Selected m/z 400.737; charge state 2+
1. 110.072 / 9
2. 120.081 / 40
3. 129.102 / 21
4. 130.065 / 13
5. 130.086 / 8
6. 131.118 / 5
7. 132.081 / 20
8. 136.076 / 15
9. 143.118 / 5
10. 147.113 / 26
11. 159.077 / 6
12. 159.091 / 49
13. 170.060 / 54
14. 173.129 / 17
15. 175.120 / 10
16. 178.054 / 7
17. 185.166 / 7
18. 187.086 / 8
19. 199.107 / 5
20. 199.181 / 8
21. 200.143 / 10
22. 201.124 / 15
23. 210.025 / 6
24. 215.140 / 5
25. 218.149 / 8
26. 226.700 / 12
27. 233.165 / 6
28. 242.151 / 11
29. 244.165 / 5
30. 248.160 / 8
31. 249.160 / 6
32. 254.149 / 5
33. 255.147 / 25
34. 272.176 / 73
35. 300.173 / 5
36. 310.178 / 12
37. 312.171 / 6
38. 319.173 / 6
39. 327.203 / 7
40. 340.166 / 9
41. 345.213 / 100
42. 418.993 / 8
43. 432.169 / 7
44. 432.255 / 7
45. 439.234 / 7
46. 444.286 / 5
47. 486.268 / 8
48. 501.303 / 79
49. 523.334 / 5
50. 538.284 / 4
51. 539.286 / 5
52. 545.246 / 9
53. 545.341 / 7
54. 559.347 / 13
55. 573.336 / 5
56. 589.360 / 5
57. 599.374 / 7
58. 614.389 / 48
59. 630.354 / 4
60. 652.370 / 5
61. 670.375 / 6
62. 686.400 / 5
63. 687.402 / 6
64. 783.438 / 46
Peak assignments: 147.113 (y1), 248.160 (y2), 345.213 (y3), 444.286 (y4), 501.303 (y5), 614.389 (y6), 300.173 (b2), 129.102 (y1-H2O), 130.086 (y1-NH3), 327.203 (y3-H2O), 242.151 (y5-H2O++), 272.176 (a2), 199.107 (PT internal), 254.149 (GVP internal), 159.091 (imm. W)
Interpretation: WIGVPTK
Estimated confidence: confident
Not ruled out: none close
Modifications: none; Theoretical neutral mass: 799.4592 Da; Backbone bonds with an ion: 6 of 6

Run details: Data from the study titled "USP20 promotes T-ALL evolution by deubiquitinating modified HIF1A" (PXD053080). Taxon: Homo sapiens. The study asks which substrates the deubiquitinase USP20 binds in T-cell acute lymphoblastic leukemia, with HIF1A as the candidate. Sample conditions: material: cell lysate immunoprecipitate; genotype: USP20-Flag overexpression; treatment: anti-Flag (USP20-Flag) pull-down. Proteolytic enzyme: trypsin. Instrument = Orbitrap Exploris 480. Fragments with a clear isotope pattern were recalculated as singly charged ions.